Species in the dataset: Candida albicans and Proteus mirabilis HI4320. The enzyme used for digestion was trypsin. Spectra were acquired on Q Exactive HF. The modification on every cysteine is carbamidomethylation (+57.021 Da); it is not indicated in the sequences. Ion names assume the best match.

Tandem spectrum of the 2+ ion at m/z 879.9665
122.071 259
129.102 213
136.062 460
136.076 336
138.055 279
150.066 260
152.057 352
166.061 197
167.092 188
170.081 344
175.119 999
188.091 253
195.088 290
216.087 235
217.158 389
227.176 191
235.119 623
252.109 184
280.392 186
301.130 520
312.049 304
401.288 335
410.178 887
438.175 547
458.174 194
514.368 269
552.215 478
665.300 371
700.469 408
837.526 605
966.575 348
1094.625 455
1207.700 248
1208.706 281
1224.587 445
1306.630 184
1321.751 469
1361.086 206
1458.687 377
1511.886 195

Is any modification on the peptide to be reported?
The answer is no.

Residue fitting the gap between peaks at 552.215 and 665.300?
The spacing of 113.085 matches leucine or isoleucine (L/I), whose residue mass is 113.084.

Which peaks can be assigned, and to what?
y1	175.119
y3	401.288
a5	410.178
b5	438.175
y4	514.368
b6	552.215
b7	665.300
y6	700.469
y7	837.526
y8	966.575
y9	1094.625
y10	1207.700
y10+i	1208.706
y11	1321.751

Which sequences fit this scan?
#1 GGEGHNLQEHSVILIR, confident, 99%

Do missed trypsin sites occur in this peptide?
No missed cleavages.

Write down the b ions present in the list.
b5, b6 and b7.

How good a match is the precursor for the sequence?
The error is +0.7 ppm relative to the theoretical m/z of 879.9659.

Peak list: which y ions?
y1, y3, y4, y6, y7, y8, y9, y10 and y11.